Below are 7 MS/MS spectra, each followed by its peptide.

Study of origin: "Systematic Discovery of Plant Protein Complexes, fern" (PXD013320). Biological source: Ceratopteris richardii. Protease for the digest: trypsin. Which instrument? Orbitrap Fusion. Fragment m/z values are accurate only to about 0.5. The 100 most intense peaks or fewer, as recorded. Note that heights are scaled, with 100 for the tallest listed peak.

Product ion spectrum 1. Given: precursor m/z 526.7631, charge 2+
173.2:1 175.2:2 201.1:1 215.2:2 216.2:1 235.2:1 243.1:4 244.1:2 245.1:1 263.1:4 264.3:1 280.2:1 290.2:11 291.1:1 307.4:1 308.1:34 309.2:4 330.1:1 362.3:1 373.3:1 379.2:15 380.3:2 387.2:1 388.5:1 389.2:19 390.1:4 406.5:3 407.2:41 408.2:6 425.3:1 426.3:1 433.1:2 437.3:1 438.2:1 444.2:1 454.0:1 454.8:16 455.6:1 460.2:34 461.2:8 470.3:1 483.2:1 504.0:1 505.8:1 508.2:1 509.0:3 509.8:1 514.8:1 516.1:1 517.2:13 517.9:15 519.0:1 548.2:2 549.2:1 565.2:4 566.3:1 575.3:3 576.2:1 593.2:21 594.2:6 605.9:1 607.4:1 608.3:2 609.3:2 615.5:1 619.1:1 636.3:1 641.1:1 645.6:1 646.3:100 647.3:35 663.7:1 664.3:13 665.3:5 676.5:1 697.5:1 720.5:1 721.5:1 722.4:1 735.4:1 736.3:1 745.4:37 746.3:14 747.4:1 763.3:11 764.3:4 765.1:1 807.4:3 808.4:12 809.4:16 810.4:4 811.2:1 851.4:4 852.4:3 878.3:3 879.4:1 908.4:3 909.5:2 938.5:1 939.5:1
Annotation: y3+ at 389.2; y4+ at 460.2; y5+ at 646.3; y6+ at 745.4; y7+ at 908.4; y7++ at 454.8; b3+ at 308.1; b4+ at 407.2; b5+ at 593.2; b6+ at 664.3; b7+ at 763.3; b8+ at 878.3; b5-H2O+ at 575.3; a4+ at 379.2; a5+ at 565.2; y2+ or b3-H2O+ at 290.2; precursor-H2O++ at 517.9; y3+ isotope at 390.1; b4+ isotope at 408.2; y4+ isotope at 461.2; b5+ isotope at 594.2; y5+ isotope at 647.3; b6+ isotope at 665.3; y6+ isotope at 746.3; b7+ isotope at 764.3; b8+ isotope at 879.4; y7+ isotope at 909.5
Leading candidate: SGYVWAVDR
ID confidence: 0.99
Intensity explained: 78%; Bond coverage: 7 of 8; Stretches of unproven order: S1-G2

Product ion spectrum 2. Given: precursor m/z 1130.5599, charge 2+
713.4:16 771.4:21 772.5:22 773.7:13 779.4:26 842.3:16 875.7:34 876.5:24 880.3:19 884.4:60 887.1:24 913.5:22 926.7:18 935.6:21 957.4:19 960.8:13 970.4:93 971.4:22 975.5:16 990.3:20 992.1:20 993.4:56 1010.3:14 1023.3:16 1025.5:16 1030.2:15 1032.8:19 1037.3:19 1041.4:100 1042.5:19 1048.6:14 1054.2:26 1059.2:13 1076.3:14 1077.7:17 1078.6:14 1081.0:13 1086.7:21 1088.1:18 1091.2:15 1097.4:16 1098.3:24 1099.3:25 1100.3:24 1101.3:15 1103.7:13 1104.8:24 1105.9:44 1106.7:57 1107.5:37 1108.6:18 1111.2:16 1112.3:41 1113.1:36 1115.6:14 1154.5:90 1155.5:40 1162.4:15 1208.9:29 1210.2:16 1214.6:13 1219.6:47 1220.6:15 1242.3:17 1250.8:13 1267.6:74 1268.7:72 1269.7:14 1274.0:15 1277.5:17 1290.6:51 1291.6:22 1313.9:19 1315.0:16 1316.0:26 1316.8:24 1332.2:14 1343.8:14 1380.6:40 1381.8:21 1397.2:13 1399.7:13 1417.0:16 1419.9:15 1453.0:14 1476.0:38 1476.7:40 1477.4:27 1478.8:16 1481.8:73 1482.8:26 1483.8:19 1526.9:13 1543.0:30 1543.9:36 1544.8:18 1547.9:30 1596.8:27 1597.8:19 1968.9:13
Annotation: y7+ at 713.4; y8+ at 842.3; y9+ at 913.5; y10+ at 970.4; y11+ at 1041.4; y12+ at 1154.5; y13+ at 1267.6; y14+ at 1380.6; y15+ at 1481.8; y16+ at 1596.8; y20+ at 1968.9; b7+ at 779.4; b8+ at 880.3; b9+ at 993.4; b10+ at 1106.7; b11+ at 1219.6; b12+ at 1290.6; b15+ at 1547.9; b9-H2O+ at 975.5; y18++ or b17++ at 884.4; y10+ isotope at 971.4; y11+ isotope at 1042.5; b10+ isotope at 1107.5; y12+ isotope at 1155.5; b11+ isotope at 1220.6; y13+ isotope at 1268.7; b12+ isotope at 1291.6; y14+ isotope at 1381.8; y15+ isotope at 1482.8; y16+ isotope at 1597.8
Leading candidate: YKDSGLDTIILAGAEYGSGSSR
ID confidence: 0.99
Intensity explained: 47%; Bond coverage: 11 of 21; Stretches of unproven order: Y1-K2, D3-L6, Y16-R22

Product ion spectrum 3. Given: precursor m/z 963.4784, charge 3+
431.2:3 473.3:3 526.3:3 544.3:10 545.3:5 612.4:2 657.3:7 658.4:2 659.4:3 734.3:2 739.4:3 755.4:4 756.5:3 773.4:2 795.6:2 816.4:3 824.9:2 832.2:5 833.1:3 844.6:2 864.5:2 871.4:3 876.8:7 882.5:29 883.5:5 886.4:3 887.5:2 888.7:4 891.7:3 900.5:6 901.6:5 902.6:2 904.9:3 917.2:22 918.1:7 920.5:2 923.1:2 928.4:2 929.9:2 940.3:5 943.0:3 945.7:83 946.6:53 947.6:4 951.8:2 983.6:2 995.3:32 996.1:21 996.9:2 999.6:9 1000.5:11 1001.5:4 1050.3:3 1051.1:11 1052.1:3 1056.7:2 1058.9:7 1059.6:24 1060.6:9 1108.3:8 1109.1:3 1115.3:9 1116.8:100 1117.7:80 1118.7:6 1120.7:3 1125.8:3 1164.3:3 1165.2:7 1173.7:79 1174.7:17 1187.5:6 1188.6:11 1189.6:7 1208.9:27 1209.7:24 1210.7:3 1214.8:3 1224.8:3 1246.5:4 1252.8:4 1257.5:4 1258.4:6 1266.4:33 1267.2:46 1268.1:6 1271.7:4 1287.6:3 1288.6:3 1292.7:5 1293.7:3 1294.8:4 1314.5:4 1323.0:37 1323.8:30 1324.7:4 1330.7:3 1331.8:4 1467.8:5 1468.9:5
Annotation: y9+ at 1000.5; y10+ at 1115.3; y12+ at 1287.6; y17++ at 917.2; y18++ at 945.7; y19++ at 995.3; y21++ at 1116.8; y23++ at 1208.9; y24++ at 1266.4; y25++ at 1323.0; b4+ at 473.3; b5+ at 544.3; b6+ at 657.3; b8+ at 900.5; b9+ at 999.6; b8-H2O+ or y25+++ at 882.5; b6+ isotope at 658.4; y9+ isotope at 1001.5
Leading candidate: MILDAIDQVGGIYLVTADHGNAEDMVK
ID confidence: 0.99
Intensity explained: 39%; Bond coverage: 11 of 26; Stretches of unproven order: M1-I2, D7-Q8, G11-V15, T16-A17, H19-K27

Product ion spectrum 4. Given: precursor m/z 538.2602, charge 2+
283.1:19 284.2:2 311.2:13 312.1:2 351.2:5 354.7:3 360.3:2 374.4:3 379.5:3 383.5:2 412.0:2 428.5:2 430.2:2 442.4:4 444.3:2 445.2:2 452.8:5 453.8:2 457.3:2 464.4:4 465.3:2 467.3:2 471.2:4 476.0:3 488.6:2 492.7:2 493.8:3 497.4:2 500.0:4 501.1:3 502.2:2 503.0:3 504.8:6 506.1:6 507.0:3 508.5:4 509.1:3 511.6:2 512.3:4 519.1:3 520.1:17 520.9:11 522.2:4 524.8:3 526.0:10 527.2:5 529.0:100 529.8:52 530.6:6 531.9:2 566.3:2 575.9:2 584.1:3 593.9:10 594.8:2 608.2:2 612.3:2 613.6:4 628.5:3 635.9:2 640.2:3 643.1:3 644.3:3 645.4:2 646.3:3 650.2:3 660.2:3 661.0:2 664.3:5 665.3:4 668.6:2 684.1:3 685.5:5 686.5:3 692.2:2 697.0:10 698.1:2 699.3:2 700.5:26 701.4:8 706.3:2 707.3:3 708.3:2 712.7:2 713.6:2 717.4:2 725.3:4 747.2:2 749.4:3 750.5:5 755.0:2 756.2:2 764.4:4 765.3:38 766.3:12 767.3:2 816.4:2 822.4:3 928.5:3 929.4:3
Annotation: y3+ at 351.2; y6+ at 664.3; y7+ at 765.3; y8+ at 928.5; b2+ at 311.2; b6+ at 725.3; b8+ at 929.4; y6-H2O+ at 646.3; b6-H2O+ at 707.3; b7-H2O+ at 764.4; a2+ at 283.1; precursor-H2O++ at 529.0; y7+ isotope at 766.3
Leading candidate: FYTEALGM[Oxidation]K
ID confidence: 0.98
Intensity explained: 37%; Bond coverage: 5 of 8; Stretches of unproven order: E4-L6, G7-M8

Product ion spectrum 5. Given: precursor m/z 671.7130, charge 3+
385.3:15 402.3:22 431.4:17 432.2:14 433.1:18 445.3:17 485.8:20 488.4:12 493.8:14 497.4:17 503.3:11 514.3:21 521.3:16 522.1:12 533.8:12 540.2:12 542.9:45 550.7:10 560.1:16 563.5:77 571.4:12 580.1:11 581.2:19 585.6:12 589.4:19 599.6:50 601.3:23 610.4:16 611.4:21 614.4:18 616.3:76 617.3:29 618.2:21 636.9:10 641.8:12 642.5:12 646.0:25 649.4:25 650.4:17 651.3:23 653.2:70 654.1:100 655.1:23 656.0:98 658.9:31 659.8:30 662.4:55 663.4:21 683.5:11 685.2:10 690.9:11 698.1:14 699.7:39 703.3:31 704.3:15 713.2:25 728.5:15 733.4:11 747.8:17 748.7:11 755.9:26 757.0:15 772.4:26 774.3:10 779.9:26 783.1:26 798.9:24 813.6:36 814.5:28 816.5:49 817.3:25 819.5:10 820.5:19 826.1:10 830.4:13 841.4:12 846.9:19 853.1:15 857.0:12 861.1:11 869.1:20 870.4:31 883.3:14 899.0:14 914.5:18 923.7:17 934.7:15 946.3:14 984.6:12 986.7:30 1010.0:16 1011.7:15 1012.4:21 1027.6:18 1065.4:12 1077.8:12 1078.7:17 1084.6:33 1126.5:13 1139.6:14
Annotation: y5+ at 616.3; y6+ at 703.3; y7+ at 816.5; y9++ at 493.8; b9+ at 914.5; b10+ at 1027.6; b10++ at 514.3; b11+ at 1084.6; b11++ at 542.9; b12++ at 599.6; b13++ at 656.0; b14++ at 699.7; b16++ at 813.6; b17++ at 870.4; y5+ isotope at 617.3; y6+ isotope at 704.3; y7+ isotope at 817.3
Leading candidate: LAEQQGTSVIGLISDILQK
ID confidence: 0.90
Intensity explained: 28%; Bond coverage: 8 of 18; Stretches of unproven order: L1-V9, D15-I16, Q18-K19

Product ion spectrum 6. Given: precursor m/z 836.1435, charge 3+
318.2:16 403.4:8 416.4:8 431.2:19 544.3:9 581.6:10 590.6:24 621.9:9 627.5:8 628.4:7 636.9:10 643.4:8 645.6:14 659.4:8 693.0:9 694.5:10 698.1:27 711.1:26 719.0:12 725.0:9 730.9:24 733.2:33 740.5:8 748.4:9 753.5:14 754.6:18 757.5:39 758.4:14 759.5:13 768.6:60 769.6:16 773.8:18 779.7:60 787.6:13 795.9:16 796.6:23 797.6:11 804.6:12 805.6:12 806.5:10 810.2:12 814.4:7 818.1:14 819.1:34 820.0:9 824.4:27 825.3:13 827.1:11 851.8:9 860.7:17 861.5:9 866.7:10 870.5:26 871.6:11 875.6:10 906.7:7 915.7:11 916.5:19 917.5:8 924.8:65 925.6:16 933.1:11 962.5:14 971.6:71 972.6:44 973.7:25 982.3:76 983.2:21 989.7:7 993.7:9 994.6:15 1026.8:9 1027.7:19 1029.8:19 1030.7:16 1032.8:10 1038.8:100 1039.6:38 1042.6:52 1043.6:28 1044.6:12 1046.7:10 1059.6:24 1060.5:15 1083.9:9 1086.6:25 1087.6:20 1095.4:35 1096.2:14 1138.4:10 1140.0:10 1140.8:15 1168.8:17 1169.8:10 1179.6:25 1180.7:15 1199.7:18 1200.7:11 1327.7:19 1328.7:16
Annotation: y4+ at 416.4; y6+ at 643.4; y7+ at 757.5; y8+ at 870.5; y9+ at 971.6; y10+ at 1042.6; y11+ at 1179.6; y11++ at 590.6; y13++ at 711.1; y15++ at 795.9; y16++ at 860.7; y17++ at 924.8; y18++ at 982.3; y19++ at 1038.8; y20++ at 1095.4; y21++ at 1168.8; y21+++ at 779.7; b3+ at 318.2; b6+ at 659.4; b8+ at 916.5; b11+ at 1199.7; b12+ at 1327.7; b13++ at 733.2; b14++ at 768.6; b15++ at 819.1; b16++ at 875.6; b18++ at 989.7; b21++ at 1138.4; a4+ at 403.4; b5+ or b10++ at 544.3; y7+ isotope at 758.4; y8+ isotope at 871.6; b8+ isotope at 917.5; y9+ isotope at 972.6; y10+ isotope at 1043.6; y11+ isotope at 1180.7; b11+ isotope at 1200.7; b12+ isotope at 1328.7
Leading candidate: GLFIIDKEGIIQHATINNLAIGR
ID confidence: 0.99
Intensity explained: 55%; Bond coverage: 18 of 22; Stretches of unproven order: G1-L2, G9-I10, A20-I21, G22-R23

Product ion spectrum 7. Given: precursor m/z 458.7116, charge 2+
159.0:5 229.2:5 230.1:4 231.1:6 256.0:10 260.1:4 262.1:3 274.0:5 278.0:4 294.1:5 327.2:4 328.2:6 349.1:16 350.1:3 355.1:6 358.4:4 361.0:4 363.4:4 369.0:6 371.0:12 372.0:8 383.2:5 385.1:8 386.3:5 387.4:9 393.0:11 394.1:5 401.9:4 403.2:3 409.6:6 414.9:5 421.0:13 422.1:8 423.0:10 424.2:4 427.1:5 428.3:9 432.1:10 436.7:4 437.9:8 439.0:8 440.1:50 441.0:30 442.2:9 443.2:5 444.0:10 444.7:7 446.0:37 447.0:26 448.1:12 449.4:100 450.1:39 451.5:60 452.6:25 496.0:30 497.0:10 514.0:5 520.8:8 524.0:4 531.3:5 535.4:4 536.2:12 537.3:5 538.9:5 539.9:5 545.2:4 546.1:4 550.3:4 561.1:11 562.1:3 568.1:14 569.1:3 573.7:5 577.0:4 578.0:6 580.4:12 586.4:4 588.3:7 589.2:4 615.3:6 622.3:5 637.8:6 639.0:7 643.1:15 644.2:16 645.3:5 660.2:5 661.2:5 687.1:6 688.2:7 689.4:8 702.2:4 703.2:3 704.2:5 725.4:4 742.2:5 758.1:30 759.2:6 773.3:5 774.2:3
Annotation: y2+ at 262.1; y3+ at 349.1; y4+ at 496.0; y5+ at 643.1; y6+ at 758.1; y7++ at 423.0; b2+ at 159.0; b3+ at 274.0; b4+ at 421.0; b5+ at 568.1; b7+ at 742.2; b3-H2O+ at 256.0; precursor-H2O++ at 449.4; y3+ isotope at 350.1; y4+ isotope at 497.0; b5+ isotope at 569.1; y6+ isotope at 759.2
Leading candidate: ASDFFSSR
ID confidence: 0.99
Intensity explained: 27%; Bond coverage: 7 of 7; Stretches of unproven order: none